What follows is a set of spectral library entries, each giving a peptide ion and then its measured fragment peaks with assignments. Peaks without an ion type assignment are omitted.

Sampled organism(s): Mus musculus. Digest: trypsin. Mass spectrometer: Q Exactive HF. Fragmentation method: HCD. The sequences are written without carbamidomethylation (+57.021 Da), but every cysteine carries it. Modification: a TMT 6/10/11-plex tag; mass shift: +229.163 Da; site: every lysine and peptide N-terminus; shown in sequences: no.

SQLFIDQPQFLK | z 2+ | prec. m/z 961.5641
120.081/8 (Imm-F),
226.119/13 (internal-QP),
229.119/2 (internal-ID),
230.170/100 (whole tag),
233.165/5 (internal-LF-CO),
261.160/7 (internal-LF),
289.207/9 (a(1)),
317.202/25 (b(1)),
373.187/10 (internal-PQF),
376.275/42 (y(1)),
389.217/2 (internal-QLF),
417.265/13 (a(2)),
427.250/6 (b(2)-H2O),
445.261/54 (b(2)),
486.270/1 (internal-PQFL),
489.360/18 (y(2)),
530.350/17 (a(3)),
558.345/38 (b(3)),
636.428/14 (y(3)),
677.417/8 (a(4)),
705.414/39 (b(4)),
747.458/2 (y(4)-NH3),
764.486/2 (y(4)),
790.501/4 (a(5)),
818.497/9 (b(5)),
861.540/18 (y(5)),
933.524/25 (b(6)),
934.527/29 (b(6) isotope),
972.574/7 (y(6)-NH3),
1061.581/5 (b(7))
Match probability: 99%

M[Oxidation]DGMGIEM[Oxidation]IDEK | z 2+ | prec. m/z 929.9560
230.170/100 (whole tag),
376.275/39 (y(1)),
377.205/5 (b(1)),
428.234/55 (b(2)-CH4SO),
485.256/15 (b(3)-CH4SO),
487.308/8 (y(2)-H2O),
492.233/6 (b(2)),
505.318/80 (y(2)),
616.297/17 (b(4)-CH4SO),
620.345/23 (y(3)),
673.318/30 (b(5)-CH4SO),
680.294/4 (b(4)),
733.429/12 (y(4)),
737.315/6 (b(5)),
786.402/23 (b(6)-CH4SO),
816.467/19 (y(5)-CH4SO),
915.445/27 (b(7)-CH4SO),
945.510/11 (y(6)-CH4SO),
1058.590/5 (y(7)-CH4SO),
1115.615/9 (y(8)-CH4SO),
1246.661/3 (y(9)-CH4SO),
1303.677/15 (y(10)-CH4SO),
1418.701/5 (y(11)-CH4SO)
Match probability: 98%

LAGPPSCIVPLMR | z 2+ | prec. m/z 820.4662
133.043/5 (Imm-C(cam)),
158.092/5 (y(1)-NH3),
175.119/29 (y(1)),
183.149/8 (internal-PL-CO),
211.144/12 (internal-PL),
230.170/100 (whole tag),
282.145/4 (internal-PPS),
289.133/9 (y(2)-NH3),
306.159/4 (y(2)),
315.259/34 (a(1)),
342.184/3 (internal-PLM),
343.253/39 (b(1)),
345.122/3 (internal-PSC),
386.296/8 (a(2)),
414.291/23 (b(2)),
442.175/5 (internal-PPSC),
458.206/3 (internal-PSCI),
471.312/28 (b(3)),
499.269/11 (y(4)-NH3),
516.296/19 (y(4)),
555.259/7 (internal-PPSCI),
568.365/3 (b(4)),
615.364/5 (y(5)),
654.328/9 (internal-PPSCIV),
734.439/3 (b(6)-H2O),
752.449/4 (b(6)),
884.486/3 (a(7)),
912.481/9 (b(7)),
1025.566/4 (b(8)),
1072.563/4 (y(9)),
1169.616/5 (y(10)),
1226.638/5 (y(11)),
1297.675/6 (y(12))
Match probability: 99%

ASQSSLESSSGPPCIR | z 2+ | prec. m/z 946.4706
158.092/7 (y(1)-NH3),
175.119/40 (y(1)),
216.098/6 (internal-SQ),
230.170/100 (whole tag),
258.091/11 (internal-PC),
273.212/35 (a(1)),
288.203/5 (y(2)),
301.207/31 (b(1)),
355.143/13 (internal-PPC),
360.244/8 (a(2)),
388.239/21 (b(2)),
468.227/5 (internal-PPCI),
488.303/12 (a(3)),
516.298/24 (b(3)),
528.260/12 (y(4)-NH3),
545.286/5 (y(4)),
575.335/6 (a(4)),
603.329/15 (b(4)),
625.313/21 (y(5)-NH3),
642.339/16 (y(5)),
662.366/6 (a(5)),
672.351/6 (b(5)-H2O),
682.333/8 (y(6)-NH3),
690.362/19 (b(5)),
699.360/8 (y(6)),
775.451/6 (a(6)),
786.391/5 (y(7)),
803.447/10 (b(6)),
873.423/6 (y(8)),
932.488/15 (b(7)),
937.967/6 (precursor-NH3++),
960.456/14 (y(9)),
1089.495/6 (y(10)),
1250.604/6 (b(11)),
1251.605/9 (b(11) isotope)
Match probability: 99%

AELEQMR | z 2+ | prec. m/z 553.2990
157.109/4 (y(1)-H2O),
158.092/48 (y(1)-NH3),
175.119/100 (y(1)),
215.139/5 (internal-EL-CO),
225.123/3 (internal-EL-H2O),
230.170/85 (whole tag),
240.098/3 (internal-EQ-H2O),
243.134/13 (internal-EL),
258.109/12 (internal-EQ),
273.212/16 (a(1)),
289.133/21 (y(2)-NH3),
301.207/21 (b(1)),
306.159/17 (y(2)),
371.192/5 (internal-LEQ),
402.255/13 (a(2)),
417.191/5 (y(3)-NH3),
430.250/81 (b(2)),
434.218/33 (y(3)),
515.339/15 (a(3)),
543.334/54 (b(3)),
563.261/8 (y(4)),
644.382/21 (a(4)),
672.377/58 (b(4)),
676.346/23 (y(5)),
772.439/9 (a(5)),
800.437/29 (b(5)),
805.386/14 (y(6))
Match probability: 99%

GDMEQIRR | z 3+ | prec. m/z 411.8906
157.108/5 (y(1)-H2O),
158.092/9 (y(1)-NH3),
175.119/63 (y(1)),
219.080/3 (internal-DM-CO),
230.170/12 (whole tag),
233.096/4 (internal-ME-CO),
240.098/4 (internal-EQ-H2O),
247.075/2 (internal-DM),
258.108/4 (internal-EQ),
261.090/4 (internal-ME),
286.685/3 (y(4)++),
287.192/7 (b(1)),
314.193/13 (y(2)-NH3),
389.149/2 (internal-MEQ),
398.251/3 (internal-QIR),
402.218/100 (b(2)),
416.726/6 (y(6)++),
427.277/16 (y(3)-NH3),
505.264/7 (a(3)),
533.259/21 (b(3)),
555.336/13 (y(4)-NH3),
634.307/9 (a(4)),
662.302/14 (b(4)),
684.379/13 (y(5)-NH3),
790.361/5 (b(5)),
815.418/3 (y(6)-NH3)
Match probability: 99%